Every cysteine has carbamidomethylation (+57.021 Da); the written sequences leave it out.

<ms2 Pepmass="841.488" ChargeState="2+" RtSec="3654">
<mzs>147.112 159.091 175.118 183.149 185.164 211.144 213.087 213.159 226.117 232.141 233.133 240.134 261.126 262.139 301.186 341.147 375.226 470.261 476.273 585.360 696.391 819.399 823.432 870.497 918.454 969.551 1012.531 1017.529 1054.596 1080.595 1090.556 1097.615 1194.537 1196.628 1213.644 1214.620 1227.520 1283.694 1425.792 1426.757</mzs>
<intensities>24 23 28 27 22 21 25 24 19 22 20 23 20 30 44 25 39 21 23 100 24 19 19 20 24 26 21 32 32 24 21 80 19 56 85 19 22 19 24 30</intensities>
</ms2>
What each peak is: y1 +K (147.112) | y2 +S[+27.9949] (262.139) | y3 +I (375.226) | y5 +PI (585.360) | y9 (1054.596) | y12 +ELE (1425.792) | b7 (870.497) | b8 +V (969.551) | b9 +Q (1097.615) | y6-NH3 (696.391) | b8-H2O^2+ (476.273) | b9-NH3 (1080.595) | int EIVQ (470.261)
Shortlist:
  KKELEEIVQPIIS[+27.9949]K - 0.90
Modified residues: formylation on S13; Formula: C76H132N18O24; Calculated mass: 1680.9662 Da; Intensity explained: 39%; Bonds covered: 8 of 13; From protein: Endoplasmic reticulum chaperone BiP (HSPA5, P11021); Order taken from the database: E3-E5, E6-I7, P10-I11

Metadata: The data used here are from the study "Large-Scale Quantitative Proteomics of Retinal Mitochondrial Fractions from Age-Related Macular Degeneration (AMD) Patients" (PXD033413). The origin of the sample is Homo sapiens. Conditions of this sample: material: retinal pigment epithelium, organelle-enriched fraction; clinical group: early AMD (Minnesota Grading System stage 2). The proteins were cleaved with trypsin. The data come from Orbitrap Fusion Lumos.